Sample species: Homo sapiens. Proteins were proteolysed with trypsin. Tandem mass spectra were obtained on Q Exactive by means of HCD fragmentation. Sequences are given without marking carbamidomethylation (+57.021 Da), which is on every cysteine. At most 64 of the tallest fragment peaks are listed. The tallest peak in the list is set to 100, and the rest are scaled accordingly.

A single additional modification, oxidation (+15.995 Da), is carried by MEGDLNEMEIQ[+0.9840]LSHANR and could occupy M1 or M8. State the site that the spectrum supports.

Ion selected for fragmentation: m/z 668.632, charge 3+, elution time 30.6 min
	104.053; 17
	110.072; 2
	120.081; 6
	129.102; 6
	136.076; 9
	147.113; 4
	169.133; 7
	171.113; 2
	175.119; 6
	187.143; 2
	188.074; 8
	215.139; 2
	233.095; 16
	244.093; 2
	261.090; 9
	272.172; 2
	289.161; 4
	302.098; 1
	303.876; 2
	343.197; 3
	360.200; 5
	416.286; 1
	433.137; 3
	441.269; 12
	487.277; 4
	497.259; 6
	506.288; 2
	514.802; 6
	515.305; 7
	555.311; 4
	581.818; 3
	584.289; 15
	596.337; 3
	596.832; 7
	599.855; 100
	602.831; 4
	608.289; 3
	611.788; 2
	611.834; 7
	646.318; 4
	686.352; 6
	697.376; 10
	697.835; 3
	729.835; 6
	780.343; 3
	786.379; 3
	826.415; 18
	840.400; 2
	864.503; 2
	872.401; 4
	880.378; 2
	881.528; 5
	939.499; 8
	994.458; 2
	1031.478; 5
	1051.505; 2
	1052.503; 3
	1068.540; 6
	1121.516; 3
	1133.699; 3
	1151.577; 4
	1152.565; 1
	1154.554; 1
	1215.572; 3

The site is M8, and the peptide is written MEGDLNEM[+15.9949]EIQ[+0.9840]LSHANR. On the basis of b2 at 261.090, y12^2 at 729.835 and y15^2 at 872.401, the site that fits is M8, not M1.

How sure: secure
Assignments: 175.119: y1, 289.161: y2, 360.200: y3, 497.259: y4, 584.289: y5, 697.376: y6, 826.415: y7, 939.499: y8, 1068.540: y9, 1215.572: y10, 608.289: y10^2, 729.835: y12^2, 786.379: y13^2, 872.401: y15^2, 261.090: b2, 433.137: b4, 1051.505: y9-17, 1151.577: y10-64, 697.835: y12-64^2, 840.400: y15-64^2, 233.095: a2, 302.098: internal-EGD, 104.053: imm(M), 110.072: imm(H)